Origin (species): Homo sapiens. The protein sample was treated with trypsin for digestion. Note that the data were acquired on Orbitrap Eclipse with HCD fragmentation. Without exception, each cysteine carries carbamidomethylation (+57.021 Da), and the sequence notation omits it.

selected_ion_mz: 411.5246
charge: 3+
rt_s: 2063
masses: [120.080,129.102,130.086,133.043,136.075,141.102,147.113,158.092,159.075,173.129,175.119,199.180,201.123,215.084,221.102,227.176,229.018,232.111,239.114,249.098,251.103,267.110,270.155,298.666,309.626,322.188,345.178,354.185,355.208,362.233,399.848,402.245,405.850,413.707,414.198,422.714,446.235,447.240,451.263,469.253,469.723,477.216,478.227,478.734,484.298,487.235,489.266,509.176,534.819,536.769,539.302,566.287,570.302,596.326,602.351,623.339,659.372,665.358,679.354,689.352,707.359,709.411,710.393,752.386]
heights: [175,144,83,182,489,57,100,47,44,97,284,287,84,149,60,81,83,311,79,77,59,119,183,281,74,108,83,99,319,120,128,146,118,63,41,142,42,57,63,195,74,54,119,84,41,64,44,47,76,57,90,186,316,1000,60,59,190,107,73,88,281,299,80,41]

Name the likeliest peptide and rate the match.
{"CVEHHTFFR": "high"}

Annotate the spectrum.
120.080 = immonium F; 133.043 = a1; 158.092 = y1-NH3; 175.119 = y1; 232.111 = a2; 322.188 = y2; 345.178 = y5-H2O(2+); 354.185 = y5(2+); 405.850 = parent-NH3(3+); 413.707 = y6-H2O(2+); 414.198 = y6-NH3(2+); 422.714 = y6(2+); 469.253 = y3; 478.227 = y7-H2O(2+); 487.235 = y7(2+); 536.769 = y8(2+); 570.302 = y4; 689.352 = y5-H2O; 707.359 = y5

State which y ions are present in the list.
y1, y2, y3, y4, y5, y6, y7 and y8.

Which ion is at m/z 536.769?
The peak at m/z 536.769 is assigned to y8(2+), which represents the last 8 residues (VEHHTFFR), charge 2+.

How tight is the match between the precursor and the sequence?
m/z calculated: 411.5258. Resulting error: -3.0 ppm.